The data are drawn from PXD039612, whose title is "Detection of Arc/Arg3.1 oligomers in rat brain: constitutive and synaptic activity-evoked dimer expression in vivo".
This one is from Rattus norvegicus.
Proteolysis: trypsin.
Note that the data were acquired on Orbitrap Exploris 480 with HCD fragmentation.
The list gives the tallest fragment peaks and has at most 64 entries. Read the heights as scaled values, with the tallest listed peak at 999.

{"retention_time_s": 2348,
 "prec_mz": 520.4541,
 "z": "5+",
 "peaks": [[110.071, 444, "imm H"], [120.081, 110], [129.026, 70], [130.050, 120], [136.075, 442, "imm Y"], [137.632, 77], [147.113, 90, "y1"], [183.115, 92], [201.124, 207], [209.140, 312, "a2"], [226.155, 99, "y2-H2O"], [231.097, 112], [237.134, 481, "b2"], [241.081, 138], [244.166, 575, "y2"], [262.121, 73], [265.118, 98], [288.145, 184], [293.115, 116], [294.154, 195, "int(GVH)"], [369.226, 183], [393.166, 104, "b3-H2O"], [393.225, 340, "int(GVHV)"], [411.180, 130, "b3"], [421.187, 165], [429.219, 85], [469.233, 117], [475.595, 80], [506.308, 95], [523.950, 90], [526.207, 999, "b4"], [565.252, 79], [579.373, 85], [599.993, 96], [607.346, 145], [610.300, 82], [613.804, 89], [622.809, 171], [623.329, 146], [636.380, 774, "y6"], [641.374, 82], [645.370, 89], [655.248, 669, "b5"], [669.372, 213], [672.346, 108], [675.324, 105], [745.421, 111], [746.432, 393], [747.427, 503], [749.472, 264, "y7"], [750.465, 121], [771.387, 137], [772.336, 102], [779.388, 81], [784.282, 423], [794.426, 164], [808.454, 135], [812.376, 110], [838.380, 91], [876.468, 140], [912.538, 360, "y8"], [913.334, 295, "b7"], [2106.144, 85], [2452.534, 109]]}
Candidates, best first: {"HVC(+71.04)DEEEVEGHHTIYIGVHVPK": "90%"}
Mods: propionamide on C3; Formula: C114H172N32O36S; Theoretical neutral mass: 2597.2333 Da; Cleavages seen: 10 of 21; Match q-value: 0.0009